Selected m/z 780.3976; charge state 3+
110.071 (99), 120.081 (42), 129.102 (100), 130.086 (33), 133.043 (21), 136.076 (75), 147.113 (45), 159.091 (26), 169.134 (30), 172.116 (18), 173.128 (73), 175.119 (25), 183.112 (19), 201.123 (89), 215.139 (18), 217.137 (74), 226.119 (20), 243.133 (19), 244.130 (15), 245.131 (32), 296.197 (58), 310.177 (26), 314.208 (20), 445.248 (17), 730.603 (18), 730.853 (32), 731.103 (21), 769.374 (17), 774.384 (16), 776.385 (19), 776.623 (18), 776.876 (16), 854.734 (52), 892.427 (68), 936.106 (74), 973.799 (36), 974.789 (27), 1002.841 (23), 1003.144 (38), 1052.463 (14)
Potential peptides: {"VEH(cam)EISEGNVATAAAAALASAATK": "very low", "(cam)-VEHEISEGNVATAAAAALASAATK": "very low", "LETPAQFRQRSQAEDVATYK isolated at M+1": "very low"}
Neutral mass: 2338.171 Da
Matched peaks, assuming the first: 110.071 is imm. H, 129.102 is y1-H2O, 130.086 is y1-NH3, 147.113 is y1, 201.123 is a2, 774.384 is prec-H2O+++, 1052.463 is b9

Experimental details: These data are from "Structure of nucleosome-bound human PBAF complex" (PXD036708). Species of origin: Homo sapiens. Sample details: strain: Expi293F; material: purified recombinant PBAF complex bound to acetylated nucleosome; treatment: DSS cross-linking with ADP-BeF3. The peptides result from digestion with trypsin. Acquisition: HCD on Q Exactive.